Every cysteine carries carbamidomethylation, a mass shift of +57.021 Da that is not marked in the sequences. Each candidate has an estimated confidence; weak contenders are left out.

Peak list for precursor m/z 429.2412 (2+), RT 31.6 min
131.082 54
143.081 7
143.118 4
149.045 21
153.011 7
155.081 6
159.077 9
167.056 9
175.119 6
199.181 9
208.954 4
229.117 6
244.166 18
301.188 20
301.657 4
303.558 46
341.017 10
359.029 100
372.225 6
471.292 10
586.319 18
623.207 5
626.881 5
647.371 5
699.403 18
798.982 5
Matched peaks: 244.166 is y2+ | 301.188 is y3+ | 372.225 is y4+ | 471.292 is y5+ | 586.319 is y6+ | 699.403 is y7+ | 159.077 is b2+ | 131.082 is a2+
Possible sequences:
1. SALDVAGPK (99%)
Formula: C37H64N10O13
Precursor mass error: +2.8 ppm
Share of listed intensity explained: 37%
Bond coverage: 6 of 8
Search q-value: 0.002
Organism: Equus caballus

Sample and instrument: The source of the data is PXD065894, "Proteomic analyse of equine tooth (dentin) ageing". The sample is from Equus caballus. Digest: trypsin. Instrument = Q Exactive HF.